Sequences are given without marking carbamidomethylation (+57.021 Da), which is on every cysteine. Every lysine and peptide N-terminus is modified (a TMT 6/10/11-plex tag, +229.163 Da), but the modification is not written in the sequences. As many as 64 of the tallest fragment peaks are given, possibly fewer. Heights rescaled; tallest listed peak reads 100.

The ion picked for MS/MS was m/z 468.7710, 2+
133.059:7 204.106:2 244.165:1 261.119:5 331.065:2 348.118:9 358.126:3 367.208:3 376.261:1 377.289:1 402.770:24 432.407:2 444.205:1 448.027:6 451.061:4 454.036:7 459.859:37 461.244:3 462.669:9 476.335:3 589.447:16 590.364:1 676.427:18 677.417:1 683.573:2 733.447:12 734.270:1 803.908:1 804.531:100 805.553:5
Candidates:
* FVLSGAN (confidence 99%)
Modified residues: only the fixed ones
Bond coverage: 4 of 6
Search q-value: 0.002
Neutral mass: 935.527 Da
Order not shown by the fragments: F1-V2, L3-S4
Peak assignments: 133.059 [y(1)], 261.119 [y(3)], 444.205 [y(5)-NH3], 461.244 [y(5)], 676.427 [b(4)], 733.447 [b(5)]

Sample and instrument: The biological source of the sample is Homo sapiens. Sample conditions: fraction: 17. Enzyme: trypsin. Spectra were recorded on Orbitrap Fusion Lumos using CID fragmentation.